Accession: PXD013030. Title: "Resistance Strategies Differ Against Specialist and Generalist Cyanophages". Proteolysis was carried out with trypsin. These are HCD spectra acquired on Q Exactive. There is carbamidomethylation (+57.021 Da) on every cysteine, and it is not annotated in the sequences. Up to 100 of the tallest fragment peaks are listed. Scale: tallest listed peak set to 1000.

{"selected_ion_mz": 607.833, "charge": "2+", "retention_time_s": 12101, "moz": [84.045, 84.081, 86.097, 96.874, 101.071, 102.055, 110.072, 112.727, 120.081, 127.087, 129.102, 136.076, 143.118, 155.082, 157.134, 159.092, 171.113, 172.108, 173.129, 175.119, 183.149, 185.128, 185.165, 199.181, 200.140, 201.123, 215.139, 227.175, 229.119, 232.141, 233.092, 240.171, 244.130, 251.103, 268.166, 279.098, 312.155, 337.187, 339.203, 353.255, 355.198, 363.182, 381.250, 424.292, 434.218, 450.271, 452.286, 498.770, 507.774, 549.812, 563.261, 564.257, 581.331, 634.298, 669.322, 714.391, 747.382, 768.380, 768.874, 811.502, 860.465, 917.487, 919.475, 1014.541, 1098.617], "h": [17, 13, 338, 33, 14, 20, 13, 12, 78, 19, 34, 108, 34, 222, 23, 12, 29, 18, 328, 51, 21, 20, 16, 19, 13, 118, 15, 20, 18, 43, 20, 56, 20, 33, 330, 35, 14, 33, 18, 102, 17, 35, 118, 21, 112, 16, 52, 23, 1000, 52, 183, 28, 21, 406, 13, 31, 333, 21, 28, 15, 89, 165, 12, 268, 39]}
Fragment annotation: y1 +R 175.119; y2 +G 232.141; y3 +M 363.182; y4 +A 434.218; y5 +E 563.261; y6 +A 634.298; y7 +L 747.382; y8 +L 860.465; y9 +G 917.487; y10 +P 1014.541; y10²⁺ 507.774; b2 +SL 201.123; b4 +PG 355.198; y10-H2O²⁺ 498.770; b4-H2O 337.187; b5-H2O 450.271; a2 173.129; int. PG-CO 127.087; int. GL-CO 143.118; int. PG 155.082; int. LA-CO 157.134; int. GL 171.113; int. LA 185.128; int. LL-CO 199.181; int. LL 227.175; int. LPG 268.166; int. LPGL 381.250; int. PGLLA 452.286; int. PGLLAE 581.331; imm E-H2O 84.045; imm L/I 86.097; imm E 102.055
Sequence: SLPGLLAEAMGR
Certainty: 0.99
Modified residues: none | Formula: C52H91N15O16S | Calculated mass: 1213.6489 Da | Share of listed intensity explained: 82% | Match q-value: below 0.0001 | Neutral mass: 1213.651 Da | Residues whose order the peaks leave open: S1-L2